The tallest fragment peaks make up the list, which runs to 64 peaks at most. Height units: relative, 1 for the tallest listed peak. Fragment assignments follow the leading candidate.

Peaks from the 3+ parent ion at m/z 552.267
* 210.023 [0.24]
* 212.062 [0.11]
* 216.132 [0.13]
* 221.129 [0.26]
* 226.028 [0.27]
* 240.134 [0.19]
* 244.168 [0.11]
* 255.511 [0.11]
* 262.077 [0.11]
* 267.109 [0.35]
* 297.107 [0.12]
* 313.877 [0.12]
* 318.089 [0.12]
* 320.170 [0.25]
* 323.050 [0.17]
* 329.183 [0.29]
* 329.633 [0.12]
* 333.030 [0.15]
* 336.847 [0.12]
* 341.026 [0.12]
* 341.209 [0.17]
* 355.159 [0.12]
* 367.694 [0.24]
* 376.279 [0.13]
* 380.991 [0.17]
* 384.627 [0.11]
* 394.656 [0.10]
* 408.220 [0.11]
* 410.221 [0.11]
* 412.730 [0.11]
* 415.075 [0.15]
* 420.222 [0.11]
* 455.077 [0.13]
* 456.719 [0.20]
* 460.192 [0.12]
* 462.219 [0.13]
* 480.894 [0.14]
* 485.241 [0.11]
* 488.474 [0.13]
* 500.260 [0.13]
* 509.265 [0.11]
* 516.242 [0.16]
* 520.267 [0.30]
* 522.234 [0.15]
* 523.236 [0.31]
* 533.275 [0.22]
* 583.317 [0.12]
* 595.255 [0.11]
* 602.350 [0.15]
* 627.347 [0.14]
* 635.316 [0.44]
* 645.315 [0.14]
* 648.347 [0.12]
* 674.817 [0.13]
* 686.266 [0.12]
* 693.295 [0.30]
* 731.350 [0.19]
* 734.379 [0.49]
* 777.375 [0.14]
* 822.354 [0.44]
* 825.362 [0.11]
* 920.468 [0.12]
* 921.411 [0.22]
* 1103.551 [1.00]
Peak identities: 267.109 = b2 | 367.694 = b7 2+ | 408.220 = b8-H2O 2+ | 516.242 = y4-NH3 | 522.234 = b5 | 533.275 = y4 | 635.316 = b6 | 693.295 = y5 | 734.379 = b7 | 822.354 = y6 | 921.411 = y7
Peptide matches:
* HEPTGIVVEC(cam)QETR, 99%
Mods: carbamidomethylation on C10
Chemical formula: C68H111N21O25S
Theoretical neutral mass: 1653.7781 Da
Cleavages seen: 7 of 13
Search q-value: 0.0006
Measured neutral mass: 1653.779 Da
Residues whose order the peaks leave open: H1-E2, P3-G5, Q11-R14

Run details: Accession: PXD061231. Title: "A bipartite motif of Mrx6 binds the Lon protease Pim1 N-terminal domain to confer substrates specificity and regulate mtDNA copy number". The sample was prepared from Saccharomyces cerevisiae. Experimental condition: material: mitochondria. Enzyme used for proteolysis: trypsin. Instrument used: impact II. Fragments with a clear isotope pattern were recalculated as singly charged ions.